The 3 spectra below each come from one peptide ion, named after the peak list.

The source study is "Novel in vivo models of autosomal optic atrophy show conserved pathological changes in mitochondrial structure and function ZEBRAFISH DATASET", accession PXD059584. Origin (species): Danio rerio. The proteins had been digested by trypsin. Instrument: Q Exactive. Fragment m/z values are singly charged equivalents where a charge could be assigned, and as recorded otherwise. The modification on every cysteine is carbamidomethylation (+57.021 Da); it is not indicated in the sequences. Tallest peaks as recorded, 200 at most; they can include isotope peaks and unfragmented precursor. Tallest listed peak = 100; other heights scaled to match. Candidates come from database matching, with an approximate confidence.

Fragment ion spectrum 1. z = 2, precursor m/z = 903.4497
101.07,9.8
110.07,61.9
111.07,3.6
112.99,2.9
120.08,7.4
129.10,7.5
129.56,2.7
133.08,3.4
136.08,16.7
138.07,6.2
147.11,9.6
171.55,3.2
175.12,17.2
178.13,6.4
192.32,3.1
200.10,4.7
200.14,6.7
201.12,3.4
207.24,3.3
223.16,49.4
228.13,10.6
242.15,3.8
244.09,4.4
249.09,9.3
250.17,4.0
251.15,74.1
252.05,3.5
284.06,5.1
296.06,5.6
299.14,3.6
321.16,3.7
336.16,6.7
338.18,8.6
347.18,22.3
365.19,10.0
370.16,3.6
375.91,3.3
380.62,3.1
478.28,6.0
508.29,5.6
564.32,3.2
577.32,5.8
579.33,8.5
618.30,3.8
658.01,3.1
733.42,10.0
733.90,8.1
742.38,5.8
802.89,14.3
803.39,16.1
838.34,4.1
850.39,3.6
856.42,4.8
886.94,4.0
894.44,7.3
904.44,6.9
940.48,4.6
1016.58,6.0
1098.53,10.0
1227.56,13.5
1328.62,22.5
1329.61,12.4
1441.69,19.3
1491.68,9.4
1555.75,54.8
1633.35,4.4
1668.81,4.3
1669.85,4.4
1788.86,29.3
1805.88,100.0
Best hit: HLNLTENQNYAAVYR
Certainty: high, 99%
Marked peaks: 1805.88 [parent] | 251.15 [b2] | 110.07 [imm. H] | 1555.75 [y13] | 223.16 [a2] | 1328.62 [y11] | 347.18 [b3-H2O] | 1441.69 [y12] | 175.12 [y1] | 136.08 [imm. Y] | 1227.56 [b10] | 228.13 [LN internal] | 365.19 [b3] | 1098.53 [y9] | 101.07 [imm. Q] | 338.18 [y2] | 579.33 [b5] | 894.44 [parent-H2O++] | 200.14 [LN-CO internal] | 478.28 [b4] | 742.38 [y6] | 508.29 [y4] | 856.42 [y7] | 244.09 [EN internal] | 1668.81 [y14] | 242.15 [AAV internal] | 321.16 [y2-NH3] | 111.07 [imm. H 13C]

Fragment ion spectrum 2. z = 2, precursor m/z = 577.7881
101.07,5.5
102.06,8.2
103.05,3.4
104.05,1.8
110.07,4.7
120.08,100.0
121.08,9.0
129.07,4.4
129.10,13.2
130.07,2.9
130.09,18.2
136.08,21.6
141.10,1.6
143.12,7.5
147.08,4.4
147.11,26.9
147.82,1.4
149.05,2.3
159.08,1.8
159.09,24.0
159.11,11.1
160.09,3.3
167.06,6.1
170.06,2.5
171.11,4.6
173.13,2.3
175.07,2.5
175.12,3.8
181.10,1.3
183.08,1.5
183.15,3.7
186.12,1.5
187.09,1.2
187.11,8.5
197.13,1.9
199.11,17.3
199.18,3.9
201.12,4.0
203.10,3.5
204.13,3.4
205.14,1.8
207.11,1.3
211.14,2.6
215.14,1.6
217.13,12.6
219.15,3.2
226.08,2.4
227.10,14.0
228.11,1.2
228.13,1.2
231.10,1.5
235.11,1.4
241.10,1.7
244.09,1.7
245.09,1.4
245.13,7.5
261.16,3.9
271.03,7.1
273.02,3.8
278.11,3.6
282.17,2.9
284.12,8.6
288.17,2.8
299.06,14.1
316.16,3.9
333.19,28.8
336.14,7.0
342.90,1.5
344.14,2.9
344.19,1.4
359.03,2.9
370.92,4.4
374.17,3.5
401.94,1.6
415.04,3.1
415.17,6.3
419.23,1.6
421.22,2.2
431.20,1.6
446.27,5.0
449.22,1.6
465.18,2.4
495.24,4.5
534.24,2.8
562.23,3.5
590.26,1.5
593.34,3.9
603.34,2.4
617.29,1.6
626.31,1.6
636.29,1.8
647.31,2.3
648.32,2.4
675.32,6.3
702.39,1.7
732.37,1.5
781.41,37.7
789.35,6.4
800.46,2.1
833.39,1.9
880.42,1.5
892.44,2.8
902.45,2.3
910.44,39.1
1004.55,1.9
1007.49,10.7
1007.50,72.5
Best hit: FPEGMFLWK
Certainty: high, 99%
Marked peaks: 120.08 [imm. F] | 1007.50 [y8] | 910.44 [y7] | 781.41 [y6] | 333.19 [y2] | 147.11 [y1] | 159.09 [imm. W] | 130.09 [y1-NH3] | 199.11 [PE-CO internal] | 227.10 [PE internal] | 129.10 [y1-H2O] | 217.13 [a2] | 121.08 [imm. F 13C] | 284.12 [PEG internal] | 102.06 [imm. E] | 245.13 [b2] | 336.14 [GMF internal] | 675.32 [PEGMFL internal] | 415.17 [PEGM internal] | 446.27 [y3] | 495.24 [y8-H2O++] | 593.34 [y4] | 316.16 [y2-NH3] | 562.23 [b5] | 374.17 [b3] | 160.09 [imm. W 13C] | 892.44 [y7-H2O] | 534.24 [a5] | 465.18 [EGMF internal] | 104.05 [imm. M] | 431.20 [b4] | 449.22 [GMFL internal] | 228.11 [PE internal 13C]

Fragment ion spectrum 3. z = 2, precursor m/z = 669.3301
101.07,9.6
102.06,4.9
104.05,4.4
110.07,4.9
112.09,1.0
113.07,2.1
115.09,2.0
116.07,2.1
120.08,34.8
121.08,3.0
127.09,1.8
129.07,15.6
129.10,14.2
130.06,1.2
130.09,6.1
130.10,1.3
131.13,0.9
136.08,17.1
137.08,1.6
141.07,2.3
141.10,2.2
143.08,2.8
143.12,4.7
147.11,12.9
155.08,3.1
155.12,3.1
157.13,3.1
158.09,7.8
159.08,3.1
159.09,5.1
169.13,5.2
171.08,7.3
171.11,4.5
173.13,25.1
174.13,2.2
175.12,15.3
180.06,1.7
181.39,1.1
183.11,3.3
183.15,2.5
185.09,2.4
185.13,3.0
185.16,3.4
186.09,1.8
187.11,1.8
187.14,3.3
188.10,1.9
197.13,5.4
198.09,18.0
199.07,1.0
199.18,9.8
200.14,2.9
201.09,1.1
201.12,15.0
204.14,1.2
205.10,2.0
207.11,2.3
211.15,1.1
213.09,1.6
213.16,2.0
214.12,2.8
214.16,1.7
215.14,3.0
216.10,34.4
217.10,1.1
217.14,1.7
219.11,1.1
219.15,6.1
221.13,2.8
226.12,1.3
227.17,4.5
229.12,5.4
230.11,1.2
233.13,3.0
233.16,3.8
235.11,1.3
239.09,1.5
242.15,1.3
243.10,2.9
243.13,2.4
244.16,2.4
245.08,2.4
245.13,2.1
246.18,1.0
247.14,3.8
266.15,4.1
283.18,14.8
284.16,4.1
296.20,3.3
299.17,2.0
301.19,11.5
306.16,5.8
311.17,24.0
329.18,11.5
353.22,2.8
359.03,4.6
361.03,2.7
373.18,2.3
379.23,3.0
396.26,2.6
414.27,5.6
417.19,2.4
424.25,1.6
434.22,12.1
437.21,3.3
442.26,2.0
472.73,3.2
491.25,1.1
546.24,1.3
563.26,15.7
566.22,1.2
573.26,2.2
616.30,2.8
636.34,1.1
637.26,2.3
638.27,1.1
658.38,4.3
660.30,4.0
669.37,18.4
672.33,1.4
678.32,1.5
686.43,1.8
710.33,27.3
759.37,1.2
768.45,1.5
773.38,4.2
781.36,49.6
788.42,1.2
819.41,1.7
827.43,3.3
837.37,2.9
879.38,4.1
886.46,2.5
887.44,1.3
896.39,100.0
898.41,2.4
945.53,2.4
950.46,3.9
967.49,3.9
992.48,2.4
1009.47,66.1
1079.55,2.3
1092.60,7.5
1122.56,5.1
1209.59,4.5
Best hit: GASLLDAFEQMR
Certainty: high, 99%
Marked peaks: 896.39 [y7] | 1009.47 [y8] | 781.36 [y6] | 120.08 [imm. F] | 216.10 [b3] | 710.33 [y5] | 173.13 [SL-CO internal] | 311.17 [b4-H2O] | 198.09 [b3-H2O] | 563.26 [y4] | 129.07 [b2] | 175.12 [y1] | 201.12 [SL internal] | 434.22 [y3] | 329.18 [b4] | 301.19 [a4] | 199.18 [LL-CO internal] | 101.07 [a2] | 158.09 [y1-NH3] | 306.16 [y2] | 414.27 [a5] | 229.12 [LD internal] | 1122.56 [y9] | 102.06 [imm. E] | 227.17 [LL internal] | 1209.59 [y10] | 104.05 [imm. M] | 183.11 [SL-H2O internal] | 159.08 [AS internal] | 121.08 [imm. F 13C] | 417.19 [y3-NH3] | 141.07 [AS-H2O internal] | 174.13 [SL-CO internal 13C] | 442.26 [b5] | 188.10 [a3] | 424.25 [b5-H2O] | 217.10 [b3 13C] | 219.11 [AF internal] | 112.09 [imm. R-NH3]